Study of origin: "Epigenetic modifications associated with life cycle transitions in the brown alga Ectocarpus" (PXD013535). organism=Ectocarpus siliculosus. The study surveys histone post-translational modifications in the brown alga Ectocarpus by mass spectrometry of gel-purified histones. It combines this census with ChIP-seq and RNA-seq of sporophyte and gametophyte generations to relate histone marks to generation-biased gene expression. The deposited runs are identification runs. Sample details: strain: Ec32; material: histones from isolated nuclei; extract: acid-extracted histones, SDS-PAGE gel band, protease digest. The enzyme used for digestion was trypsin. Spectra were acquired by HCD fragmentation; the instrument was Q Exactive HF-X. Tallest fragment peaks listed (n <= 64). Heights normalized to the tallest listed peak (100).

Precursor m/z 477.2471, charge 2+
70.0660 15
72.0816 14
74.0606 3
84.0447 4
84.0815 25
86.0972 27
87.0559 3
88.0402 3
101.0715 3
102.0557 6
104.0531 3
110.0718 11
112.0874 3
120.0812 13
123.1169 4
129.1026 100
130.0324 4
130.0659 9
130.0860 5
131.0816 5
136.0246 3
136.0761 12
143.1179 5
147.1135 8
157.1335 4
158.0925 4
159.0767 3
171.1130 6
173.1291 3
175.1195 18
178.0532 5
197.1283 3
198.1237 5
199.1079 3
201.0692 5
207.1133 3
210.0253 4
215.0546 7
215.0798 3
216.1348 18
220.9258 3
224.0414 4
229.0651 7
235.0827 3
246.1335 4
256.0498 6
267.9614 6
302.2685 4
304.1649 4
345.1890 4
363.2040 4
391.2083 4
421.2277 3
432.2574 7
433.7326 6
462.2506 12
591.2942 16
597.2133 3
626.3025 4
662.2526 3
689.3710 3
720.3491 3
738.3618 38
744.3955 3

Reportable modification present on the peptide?
Modifications to report: none.

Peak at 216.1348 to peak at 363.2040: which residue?
The distance between the peaks is 147.0692, which fits the residue mass of phenylalanine (F), 147.0684.

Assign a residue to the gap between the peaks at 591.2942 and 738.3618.
The observed gap, 147.0676, agrees with the residue mass of phenylalanine (F), 147.0684.

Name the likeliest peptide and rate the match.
{"SKFEALCR": 0.99}

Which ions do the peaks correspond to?
y_6 738.3618
imm(L/I) 86.0972
imm(K-NH3) 84.0815
b_2 216.1348
y_1 175.1195
y_5 591.2942
imm(F) 120.0812
y_4 462.2506
imm(E) 102.0557
y_7 2+ 433.7326
b_2-H2O 198.1237
y_1-NH3 158.0925
imm(E-H2O) 84.0447
b_3 363.2040
b_3-H2O 345.1890
b_2-NH3 199.1079
imm(R-NH3) 112.0874
y_6-H2O 720.3491

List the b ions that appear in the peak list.
b2 and b3.